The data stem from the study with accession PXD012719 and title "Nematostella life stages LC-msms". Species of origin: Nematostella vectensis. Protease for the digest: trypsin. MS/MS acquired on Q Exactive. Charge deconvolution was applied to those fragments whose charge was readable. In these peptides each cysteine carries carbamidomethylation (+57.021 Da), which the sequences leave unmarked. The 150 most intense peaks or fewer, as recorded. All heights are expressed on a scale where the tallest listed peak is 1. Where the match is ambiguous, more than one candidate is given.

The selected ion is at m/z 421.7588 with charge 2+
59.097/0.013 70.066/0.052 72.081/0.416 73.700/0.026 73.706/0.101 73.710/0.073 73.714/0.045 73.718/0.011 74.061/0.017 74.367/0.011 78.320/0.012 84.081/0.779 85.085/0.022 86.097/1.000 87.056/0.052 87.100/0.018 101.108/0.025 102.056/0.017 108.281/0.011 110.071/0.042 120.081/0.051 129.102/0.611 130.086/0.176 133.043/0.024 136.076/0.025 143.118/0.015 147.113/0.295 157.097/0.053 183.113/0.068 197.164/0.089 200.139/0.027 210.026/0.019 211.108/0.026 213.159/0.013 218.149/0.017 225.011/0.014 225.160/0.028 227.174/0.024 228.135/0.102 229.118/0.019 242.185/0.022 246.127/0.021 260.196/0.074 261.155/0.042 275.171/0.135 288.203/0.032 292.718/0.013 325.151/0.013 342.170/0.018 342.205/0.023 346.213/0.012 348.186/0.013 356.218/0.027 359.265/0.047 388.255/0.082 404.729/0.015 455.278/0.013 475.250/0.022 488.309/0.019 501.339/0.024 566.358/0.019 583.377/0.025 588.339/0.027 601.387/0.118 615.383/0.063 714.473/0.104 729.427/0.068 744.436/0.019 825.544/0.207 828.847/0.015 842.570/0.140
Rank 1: LNNLIGAK - 0.99
Mods: none
Molecular formula: C37H67N11O11
Calculated mass: 841.5022 Da
Precursor error: +1.1 ppm
Protein: Peptidase A1 domain-containing protein (NEMVEDRAFT_v1g81470, A7RH56)
Protein positions: 271-278
Precursor neutral mass: 841.503 Da
Residues whose order the peaks leave open: none
Identified fragments: 84.081 = imm. K-NH3; 85.085 = imm. K-NH3 isotope; 86.097 = imm. L/I; 87.056 = imm. N; 87.100 = imm. L/I isotope; 101.108 = imm. K; 129.102 = y1-H2O; 130.086 = y1-NH3; 147.113 = y1; 200.139 = a2; 211.108 = b2-NH3; 218.149 = y2; 228.135 = b2; 275.171 = y3; 325.151 = b3-NH3; 388.255 = y4; 501.339 = y5; 615.383 = y6; 729.427 = y7